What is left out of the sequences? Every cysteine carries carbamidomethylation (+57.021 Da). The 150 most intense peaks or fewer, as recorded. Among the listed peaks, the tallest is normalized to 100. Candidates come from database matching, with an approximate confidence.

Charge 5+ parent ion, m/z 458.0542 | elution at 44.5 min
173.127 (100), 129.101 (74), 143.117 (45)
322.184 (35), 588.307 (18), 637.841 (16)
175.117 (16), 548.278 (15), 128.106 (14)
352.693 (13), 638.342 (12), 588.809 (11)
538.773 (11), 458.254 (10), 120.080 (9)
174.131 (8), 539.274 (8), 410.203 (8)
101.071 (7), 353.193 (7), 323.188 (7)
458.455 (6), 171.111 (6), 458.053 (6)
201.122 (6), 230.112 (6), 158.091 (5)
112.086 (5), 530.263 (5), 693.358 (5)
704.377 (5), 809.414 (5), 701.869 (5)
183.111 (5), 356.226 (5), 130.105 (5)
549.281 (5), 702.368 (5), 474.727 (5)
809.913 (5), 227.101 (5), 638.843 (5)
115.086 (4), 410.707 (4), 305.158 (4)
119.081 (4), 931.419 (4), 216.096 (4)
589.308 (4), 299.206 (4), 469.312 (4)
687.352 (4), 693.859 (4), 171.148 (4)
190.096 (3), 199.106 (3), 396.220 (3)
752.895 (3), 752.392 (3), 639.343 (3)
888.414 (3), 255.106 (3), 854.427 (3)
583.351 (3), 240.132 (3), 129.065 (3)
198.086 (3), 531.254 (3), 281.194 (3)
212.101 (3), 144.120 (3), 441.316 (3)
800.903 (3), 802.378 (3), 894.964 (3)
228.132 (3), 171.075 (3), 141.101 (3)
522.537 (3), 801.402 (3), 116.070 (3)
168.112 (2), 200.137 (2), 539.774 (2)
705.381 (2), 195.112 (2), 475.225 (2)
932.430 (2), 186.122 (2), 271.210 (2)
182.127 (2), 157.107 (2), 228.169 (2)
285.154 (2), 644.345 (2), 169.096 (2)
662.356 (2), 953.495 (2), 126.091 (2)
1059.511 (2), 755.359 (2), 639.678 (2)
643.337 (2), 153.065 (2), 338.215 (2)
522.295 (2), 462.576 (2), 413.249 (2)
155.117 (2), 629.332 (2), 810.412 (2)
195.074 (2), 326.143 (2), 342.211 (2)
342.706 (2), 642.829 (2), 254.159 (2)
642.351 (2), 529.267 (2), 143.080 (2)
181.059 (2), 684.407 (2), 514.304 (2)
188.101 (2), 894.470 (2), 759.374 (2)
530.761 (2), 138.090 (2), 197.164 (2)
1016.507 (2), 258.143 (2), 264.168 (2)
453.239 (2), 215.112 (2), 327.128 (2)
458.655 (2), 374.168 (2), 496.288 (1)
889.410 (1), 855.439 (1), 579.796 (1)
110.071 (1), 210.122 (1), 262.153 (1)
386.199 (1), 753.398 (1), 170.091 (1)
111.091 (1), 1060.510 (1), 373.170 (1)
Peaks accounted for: immonium Q 101.071, immonium R-NH3 112.086, immonium F 120.080, internal-LG-CO 143.117, internal-LG-CO 13C 144.120, y(1)-H2O 157.107, y(1)-NH3 158.091, internal-LG 171.111, a(2) 173.127, a(2) 13C 174.131, y(1) 175.117, b(2)-H2O 183.111, internal-KG 186.122, internal-NT-CO 188.101, internal-NT-H2O 198.086, internal-PE-CO 199.106, internal-IN-CO 200.137, b(2) 201.122, internal-TQ-H2O 212.101, internal-NT 216.096, internal-PE 227.101, internal-IN 228.132, internal-VK 228.169, internal-TQ 230.112, b(3)-H2O 240.132, internal-RP 254.159, b(3) 258.143, internal-GIN 285.154, internal-GLK 299.206, y(2)-NH3 305.158, y(2) 322.184, y(2) 13C 323.188, y(5)²⁺ 352.693, y(5)²⁺ 13C 353.193, internal-GLKG 356.226, internal-KED 373.170, internal-PEF 374.168, internal-GINT 386.199, y(6)²⁺ 410.203, y(6)²⁺ 13C 410.707, internal-KGIN 413.249, parent⁵⁺ 458.053, parent⁵⁺ 13C 458.254, parent⁵⁺ 13C2 458.455, parent⁵⁺ 13C3 458.655, y(7)²⁺ 474.727, y(7)²⁺ 13C 475.225, internal-KEDR 529.267, y(4)-H2O 530.263, y(4)-NH3 531.254, y(8)²⁺ 538.773, y(8)²⁺ 13C 539.274, y(8)²⁺ 13C2 539.774, y(4) 548.278, y(4) 13C 549.281, y(9)-NH3²⁺ 579.796, y(9)²⁺ 588.307, y(9)²⁺ 13C 588.809, y(9)²⁺ 13C2 589.308, y(10)-NH3²⁺ 629.332, y(10)²⁺ 637.841, y(10)²⁺ 13C 638.342, y(10)²⁺ 13C2 638.843, y(10)²⁺ 13C3 639.343, y(5)-NH3 687.352, y(11)-NH3²⁺ 693.358, y(11)-NH3²⁺ 13C 693.859, y(11)²⁺ 701.869, y(11)²⁺ 13C 702.368, y(5) 704.377, y(5) 13C 705.381, y(12)²⁺ 752.392, y(12)²⁺ 13C 752.895, y(12)²⁺ 13C2 753.398, y(13)-NH3²⁺ 800.903, y(13)-NH3²⁺ 13C 801.402, y(6)-NH3 802.378, y(13)²⁺ 809.414, y(13)²⁺ 13C 809.913, y(13)²⁺ 13C2 810.412, y(15)²⁺ 894.470, y(15)²⁺ 13C 894.964, y(7)-NH3 931.419, y(7)-NH3 13C 932.430, y(8)-NH3 1059.511, y(8)-NH3 13C 1060.510
Likeliest peptide: SLGLKGINTQVVKEDRPEFR
Match confidence: high
Modifications: none; Chemical formula: C100H168N30O31; Precursor mass error: -6.4 ppm; Explained intensity: 72%; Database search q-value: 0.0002; Protein: Large ribosomal subunit protein uL30 (rpmD, P46789); Location: 25-44; Measured neutral mass: 2285.235 Da; Order not fixed by the main ion series: S1-L2, L4-K5, G6-I7, P17-E18

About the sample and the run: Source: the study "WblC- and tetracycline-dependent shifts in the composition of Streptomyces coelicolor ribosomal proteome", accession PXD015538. The sample under study is from Streptomyces coelicolor A3(2). The sample: strain: A3(2); material: 70S ribosome fraction; genotype: wild type; treatment: untreated. The proteins were cleaved with trypsin. MS instrument: Q Exactive | fragmentation: HCD.